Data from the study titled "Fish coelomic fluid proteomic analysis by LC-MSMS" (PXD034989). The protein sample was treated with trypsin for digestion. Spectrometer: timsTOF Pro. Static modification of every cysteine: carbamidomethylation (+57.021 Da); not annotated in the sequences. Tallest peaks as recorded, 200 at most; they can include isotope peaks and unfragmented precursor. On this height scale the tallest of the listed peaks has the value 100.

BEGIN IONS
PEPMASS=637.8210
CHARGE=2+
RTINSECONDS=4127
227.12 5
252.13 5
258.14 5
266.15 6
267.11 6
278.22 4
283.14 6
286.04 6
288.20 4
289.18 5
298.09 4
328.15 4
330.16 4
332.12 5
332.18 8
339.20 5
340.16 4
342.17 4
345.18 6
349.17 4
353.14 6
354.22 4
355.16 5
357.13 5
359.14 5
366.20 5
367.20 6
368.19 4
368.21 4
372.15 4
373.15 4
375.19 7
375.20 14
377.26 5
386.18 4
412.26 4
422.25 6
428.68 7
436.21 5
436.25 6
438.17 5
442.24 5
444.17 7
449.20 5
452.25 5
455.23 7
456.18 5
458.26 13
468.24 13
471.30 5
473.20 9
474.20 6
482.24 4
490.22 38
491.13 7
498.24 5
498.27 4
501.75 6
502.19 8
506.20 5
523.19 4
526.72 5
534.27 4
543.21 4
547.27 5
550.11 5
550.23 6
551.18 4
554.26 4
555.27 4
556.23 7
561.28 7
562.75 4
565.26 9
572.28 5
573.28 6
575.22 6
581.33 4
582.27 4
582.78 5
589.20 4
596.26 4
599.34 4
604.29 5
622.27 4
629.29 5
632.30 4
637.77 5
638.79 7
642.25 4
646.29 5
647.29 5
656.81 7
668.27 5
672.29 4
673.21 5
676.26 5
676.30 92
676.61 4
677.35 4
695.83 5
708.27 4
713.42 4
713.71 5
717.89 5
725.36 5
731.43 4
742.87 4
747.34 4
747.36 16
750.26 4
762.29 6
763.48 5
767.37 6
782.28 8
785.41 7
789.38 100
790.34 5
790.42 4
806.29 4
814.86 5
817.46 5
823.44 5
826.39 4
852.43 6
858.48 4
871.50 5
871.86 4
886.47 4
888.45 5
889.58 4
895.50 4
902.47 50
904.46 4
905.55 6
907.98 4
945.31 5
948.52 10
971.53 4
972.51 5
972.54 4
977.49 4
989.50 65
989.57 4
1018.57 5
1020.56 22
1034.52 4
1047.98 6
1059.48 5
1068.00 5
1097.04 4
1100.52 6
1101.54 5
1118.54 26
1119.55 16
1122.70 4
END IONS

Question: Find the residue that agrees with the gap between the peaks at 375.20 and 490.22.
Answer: Here the gap is 115.02, a match for aspartate (D) with its residue mass of 115.03.

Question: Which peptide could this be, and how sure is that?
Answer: GVESLLWDAER, secure

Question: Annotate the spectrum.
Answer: a3 = 258.14 | int(ESL) = 330.16 | b4-H2O = 355.16 | int(WDA) = 373.15 | y3 = 375.20 | b5-H2O = 468.24 | y4-NH3 = 473.20 | y4-NH3 isotope = 474.20 | y4 = 490.22 | b6-H2O = 581.33 | b6 = 599.34 | y5 = 676.30 | b7 = 785.41 | y6 = 789.38 | y7 = 902.47 | y8 = 989.50 | b10 = 1100.52 | y9 = 1118.54 | y9 isotope = 1119.55

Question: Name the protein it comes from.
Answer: Trehalase (LOC113118692, A0A6P6REF1, Carassius auratus), residues 386 to 396.

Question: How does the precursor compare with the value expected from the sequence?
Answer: Taking 637.8224 as the calculated m/z, the error equals -2.2 ppm.

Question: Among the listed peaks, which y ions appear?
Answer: y3, y4, y5, y6, y7, y8 and y9.

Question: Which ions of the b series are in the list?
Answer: b6, b7 and b10.